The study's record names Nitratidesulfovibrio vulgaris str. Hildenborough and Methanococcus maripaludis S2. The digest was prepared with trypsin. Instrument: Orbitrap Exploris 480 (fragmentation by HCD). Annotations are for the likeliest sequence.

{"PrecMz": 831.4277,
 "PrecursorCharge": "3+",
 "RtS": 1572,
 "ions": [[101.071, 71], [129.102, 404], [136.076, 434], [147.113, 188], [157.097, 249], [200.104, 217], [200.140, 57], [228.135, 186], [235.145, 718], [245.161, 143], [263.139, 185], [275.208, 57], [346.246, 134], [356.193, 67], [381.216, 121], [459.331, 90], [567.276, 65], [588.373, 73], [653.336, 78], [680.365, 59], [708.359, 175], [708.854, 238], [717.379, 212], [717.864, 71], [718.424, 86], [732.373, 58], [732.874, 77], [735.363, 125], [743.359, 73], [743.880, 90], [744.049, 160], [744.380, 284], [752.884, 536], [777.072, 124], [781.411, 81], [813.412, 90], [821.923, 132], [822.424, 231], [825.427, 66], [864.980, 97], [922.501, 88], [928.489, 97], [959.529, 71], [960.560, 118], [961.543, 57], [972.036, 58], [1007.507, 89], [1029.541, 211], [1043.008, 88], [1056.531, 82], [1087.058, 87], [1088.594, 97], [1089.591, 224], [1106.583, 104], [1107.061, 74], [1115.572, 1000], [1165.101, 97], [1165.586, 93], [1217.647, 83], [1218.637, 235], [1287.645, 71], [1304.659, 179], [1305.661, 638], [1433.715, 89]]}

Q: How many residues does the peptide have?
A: The peptide is 22 residues long.

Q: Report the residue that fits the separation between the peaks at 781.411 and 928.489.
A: A gap of 147.078 fits phenylalanine (F), residue mass 147.068.

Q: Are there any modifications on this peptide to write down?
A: The answer is no.

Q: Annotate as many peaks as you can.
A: 147.113 = y1, 381.216 = y3, 567.276 = y5, 680.365 = y6, 781.411 = y7, 928.489 = y8, 1029.541 = y9, 744.380 = y13 2+, 864.980 = y15 2+, 922.501 = y16 2+, 972.036 = y17 2+, 1087.058 = y19 2+, 1115.572 = y20 2+, 744.049 = y20 3+, 1165.101 = y21 2+, 777.072 = y21 3+, 263.139 = b2, 732.373 = b13 2+, 1056.531 = b19 2+, 129.102 = y1-H2O, 200.140 = y2-H2O, 1107.061 = y20-NH3 2+, 235.145 = a2, 825.427 = parent-H2O 3+, 136.076 = imm. Y, 732.874 = b13 2+ isotope

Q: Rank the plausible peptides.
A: YVGDDVDKISKDKTFTIADYAK (near certain, 99%)
Another precursor seems to contribute: GVAQSEEEIEEIAKK (2+), giving 157.097 = b2, 228.135 = b3, 275.208 = y2, 346.246 = y3, 356.193 = b4, 459.331 = y4, 588.373 = y5, 1304.659 = y11